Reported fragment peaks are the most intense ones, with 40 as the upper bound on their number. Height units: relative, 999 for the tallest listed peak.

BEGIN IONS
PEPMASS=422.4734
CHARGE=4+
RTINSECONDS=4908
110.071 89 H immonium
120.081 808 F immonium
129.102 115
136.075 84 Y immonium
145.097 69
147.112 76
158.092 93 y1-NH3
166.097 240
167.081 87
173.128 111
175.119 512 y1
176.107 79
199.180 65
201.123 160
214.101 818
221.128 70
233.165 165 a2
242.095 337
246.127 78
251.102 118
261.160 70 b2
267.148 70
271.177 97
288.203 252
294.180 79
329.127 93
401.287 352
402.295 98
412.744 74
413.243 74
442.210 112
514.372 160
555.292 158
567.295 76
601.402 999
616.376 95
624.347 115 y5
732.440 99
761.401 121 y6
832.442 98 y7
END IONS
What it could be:
1. LFFTAFQAHYTGKR [90%]
Modified residues: none; Chemical formula: C81H115N21O19; Monoisotopic mass: 1685.8678 Da; Intensity explained: 29%; Bonds covered: 5 of 13; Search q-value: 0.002; Neutral mass: 1685.864 Da; Cleavage: one end was not made by the enzyme

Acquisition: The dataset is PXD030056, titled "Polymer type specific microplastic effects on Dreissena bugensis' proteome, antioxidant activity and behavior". Source species: Dreissena rostriformis bugensis. Sample conditions: material: digestive gland. Enzymatic digestion was performed using trypsin. The instrument used was Q Exactive HF-X.